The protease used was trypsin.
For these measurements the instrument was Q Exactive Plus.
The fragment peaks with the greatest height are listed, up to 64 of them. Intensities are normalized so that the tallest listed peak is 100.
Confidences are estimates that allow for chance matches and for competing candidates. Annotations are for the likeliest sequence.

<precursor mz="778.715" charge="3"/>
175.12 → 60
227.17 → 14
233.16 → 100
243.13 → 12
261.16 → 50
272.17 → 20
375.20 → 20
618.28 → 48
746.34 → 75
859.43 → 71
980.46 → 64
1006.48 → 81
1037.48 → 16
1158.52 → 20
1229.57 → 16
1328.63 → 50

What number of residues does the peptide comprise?
A total of 19 residues.

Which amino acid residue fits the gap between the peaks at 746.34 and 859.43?
The gap amounts to 113.09; the matching residue is leucine or isoleucine (L/I) at residue mass 113.08.

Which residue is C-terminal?
R (arginine).

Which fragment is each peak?
mz,ion
175.12,y1 +R
618.28,y5
746.34,y6 +Q
859.43,y7 +L
1006.48,y8 +F
1037.48,y17^2+
261.16,b2 +LF
375.20,b3 +N
1158.52,b9
1229.57,b10 +A
1328.63,b11 +V
980.46,b16^2+
233.16,a2

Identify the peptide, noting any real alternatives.
LFNPWNRDDAVFLQNEAER, 0.99

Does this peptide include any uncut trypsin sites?
n = 1; after R7.

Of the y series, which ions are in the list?
y1, y5, y6, y7, y8 and y17.

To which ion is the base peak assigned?
Peak m/z 233.16 -> a2: the first 2 residues (LF), charge 1+, minus CO.